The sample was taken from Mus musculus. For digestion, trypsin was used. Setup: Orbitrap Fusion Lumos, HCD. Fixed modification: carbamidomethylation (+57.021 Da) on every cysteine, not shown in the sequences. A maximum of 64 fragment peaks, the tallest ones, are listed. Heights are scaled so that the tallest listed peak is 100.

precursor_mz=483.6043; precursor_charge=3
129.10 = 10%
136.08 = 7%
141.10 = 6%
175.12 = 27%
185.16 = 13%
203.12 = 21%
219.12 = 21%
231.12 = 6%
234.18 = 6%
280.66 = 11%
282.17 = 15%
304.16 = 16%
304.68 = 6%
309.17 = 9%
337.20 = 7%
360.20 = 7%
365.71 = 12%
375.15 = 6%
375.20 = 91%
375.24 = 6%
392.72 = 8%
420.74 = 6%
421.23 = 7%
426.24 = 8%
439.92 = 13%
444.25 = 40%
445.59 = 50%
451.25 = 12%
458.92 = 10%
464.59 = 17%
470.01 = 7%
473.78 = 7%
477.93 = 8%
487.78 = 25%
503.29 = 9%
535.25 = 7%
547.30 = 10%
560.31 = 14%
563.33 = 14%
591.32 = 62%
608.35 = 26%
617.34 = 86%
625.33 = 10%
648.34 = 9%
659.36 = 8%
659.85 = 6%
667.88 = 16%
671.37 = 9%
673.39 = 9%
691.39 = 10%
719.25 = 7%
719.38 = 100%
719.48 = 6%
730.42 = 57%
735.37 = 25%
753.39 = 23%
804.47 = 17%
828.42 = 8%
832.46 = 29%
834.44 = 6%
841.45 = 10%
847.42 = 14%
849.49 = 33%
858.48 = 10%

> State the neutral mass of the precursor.
(m/z − 1.00728) × 3 = 1447.791 Da.

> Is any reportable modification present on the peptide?
Yes, the peptide is modified: a diglycine remnant of ubiquitin on K8.

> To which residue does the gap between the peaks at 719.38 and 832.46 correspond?
Gap of 113.08 observed, consistent with residue mass 113.08 for leucine or isoleucine (L/I).

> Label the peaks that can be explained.
175.12 (y1 +R), 304.16 (y2 +E), 375.20 (y3 +A), 617.34 (y4 +K(gg)), 309.17 (y4^2), 730.42 (y5 +L), 365.71 (y5^2), 858.48 (y6 +Q), 444.25 (b4), 591.32 (b5 +F), 719.38 (b6 +Q), 360.20 (b6^2), 832.46 (b7 +L), 841.45 (y6-NH3), 420.74 (y6-H2O^2), 426.24 (b4-H2O), 563.33 (a5), 691.39 (a6), 804.47 (a7), 477.93 (parent-NH3^3)

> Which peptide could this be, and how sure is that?
SRVTFQLK(gg)AER (99%)

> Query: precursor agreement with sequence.
Since the calculated m/z is 483.6038, the error works out to +1.0 ppm.

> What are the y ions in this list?
y1, y2, y3, y4, y5 and y6.

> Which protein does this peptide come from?
Myosin-2 (Myh2, G3UW82), residues 274 to 284 (not unique: other genes encoding it, 4).